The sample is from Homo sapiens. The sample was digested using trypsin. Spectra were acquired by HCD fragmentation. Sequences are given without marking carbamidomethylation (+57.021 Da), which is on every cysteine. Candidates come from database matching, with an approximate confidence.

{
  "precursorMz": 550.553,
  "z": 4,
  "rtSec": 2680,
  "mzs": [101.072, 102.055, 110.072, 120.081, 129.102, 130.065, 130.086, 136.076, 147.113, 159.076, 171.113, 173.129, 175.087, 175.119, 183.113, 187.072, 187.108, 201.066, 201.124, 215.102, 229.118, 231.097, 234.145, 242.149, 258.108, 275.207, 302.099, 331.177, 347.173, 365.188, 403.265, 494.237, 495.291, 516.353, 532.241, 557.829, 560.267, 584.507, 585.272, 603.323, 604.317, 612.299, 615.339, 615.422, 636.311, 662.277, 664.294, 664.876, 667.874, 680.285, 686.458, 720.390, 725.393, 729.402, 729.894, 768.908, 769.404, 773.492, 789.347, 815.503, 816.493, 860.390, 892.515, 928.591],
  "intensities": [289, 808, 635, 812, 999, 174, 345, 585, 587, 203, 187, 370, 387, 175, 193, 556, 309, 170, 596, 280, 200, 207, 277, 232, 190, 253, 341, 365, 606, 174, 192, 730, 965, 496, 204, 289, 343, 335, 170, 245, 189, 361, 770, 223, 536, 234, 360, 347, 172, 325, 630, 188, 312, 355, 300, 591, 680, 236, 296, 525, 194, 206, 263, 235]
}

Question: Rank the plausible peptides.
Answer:
1) KKEDLQEVDGEIEAVLQKK: confident, 99%

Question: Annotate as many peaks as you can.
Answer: immonium Q 101.07; immonium E 102.06; b2++ 129.10; y1-NH3+ 130.09; y1+ 147.11; y2+ 275.21; DGE internal 302.10; y3+ 403.27; y4+ 516.35; y10++ 557.83; y11++ 615.34; y5+ 615.42; b11++ 636.31; y12++ 664.88; y6+ 686.46; y13-H2O++ 720.39; b6-NH3+ 725.39; y13++ 729.40; y7+ 815.50; y8+ 928.59

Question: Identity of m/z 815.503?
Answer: Identity of m/z 815.503: y7+ - the last 7 residues (EAVLQKK), charge 1+.

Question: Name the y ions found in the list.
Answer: y1, y2, y3, y4, y5, y6, y7, y8, y10, y11, y12 and y13.